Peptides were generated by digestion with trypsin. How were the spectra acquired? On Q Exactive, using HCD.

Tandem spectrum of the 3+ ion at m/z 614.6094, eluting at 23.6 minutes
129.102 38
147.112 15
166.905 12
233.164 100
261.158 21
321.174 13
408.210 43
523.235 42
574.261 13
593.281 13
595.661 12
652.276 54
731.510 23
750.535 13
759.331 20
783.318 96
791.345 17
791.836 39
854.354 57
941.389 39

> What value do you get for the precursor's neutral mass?
1840.806 Da, obtained as 3 × (m/z − 1.00728).

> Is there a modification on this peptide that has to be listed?
Yes, the peptide has a diglycine remnant of ubiquitin on K3 and oxidation on M5.

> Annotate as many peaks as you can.
147.11 y1, 321.17 y3, 408.21 y4, 523.24 y5, 652.28 y6, 783.32 y7, 854.35 y8, 941.39 y9, 791.35 y13^2+, 261.16 b2, 129.10 y1-18, 759.33 y13-64^2+, 233.16 a2

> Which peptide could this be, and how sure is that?
#1 FLK(+114.04)HM(+15.99)NSAMEDSSSK | secure

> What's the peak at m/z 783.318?
m/z 783.318 = y7; the last 7 residues (MEDSSSK), charge 1+.

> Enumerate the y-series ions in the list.
y1, y3, y4, y5, y6, y7, y8, y9 and y13.

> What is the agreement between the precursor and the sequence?
From the calculated m/z, 614.6101, an error of -1.1 ppm follows.

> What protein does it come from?
Lysosomal-associated transmembrane protein 5 (Laptm5, Q61168), residues 214 to 228.